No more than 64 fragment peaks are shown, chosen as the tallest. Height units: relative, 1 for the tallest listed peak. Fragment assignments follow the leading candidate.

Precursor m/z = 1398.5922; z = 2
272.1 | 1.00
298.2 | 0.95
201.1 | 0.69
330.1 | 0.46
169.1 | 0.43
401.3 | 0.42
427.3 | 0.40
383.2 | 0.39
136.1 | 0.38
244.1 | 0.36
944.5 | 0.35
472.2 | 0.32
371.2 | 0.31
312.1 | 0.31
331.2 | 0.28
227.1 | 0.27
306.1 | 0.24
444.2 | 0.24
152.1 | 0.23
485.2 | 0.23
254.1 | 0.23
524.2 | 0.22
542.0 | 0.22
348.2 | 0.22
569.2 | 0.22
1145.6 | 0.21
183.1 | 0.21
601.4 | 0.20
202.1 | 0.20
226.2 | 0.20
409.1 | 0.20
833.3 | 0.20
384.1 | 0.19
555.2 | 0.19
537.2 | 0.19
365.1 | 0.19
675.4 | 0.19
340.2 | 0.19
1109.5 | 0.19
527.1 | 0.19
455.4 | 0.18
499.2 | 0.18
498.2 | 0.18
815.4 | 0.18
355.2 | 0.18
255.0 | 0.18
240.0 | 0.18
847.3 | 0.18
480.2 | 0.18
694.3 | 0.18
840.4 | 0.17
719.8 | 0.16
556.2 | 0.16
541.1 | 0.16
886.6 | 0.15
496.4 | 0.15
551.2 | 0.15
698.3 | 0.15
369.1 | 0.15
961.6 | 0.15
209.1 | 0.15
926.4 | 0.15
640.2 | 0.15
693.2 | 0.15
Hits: unidentified

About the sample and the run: Species: Mus musculus. Instrument | Orbitrap Fusion Lumos. Low-resolution MS/MS; allow 0.5 m/z on fragment masses.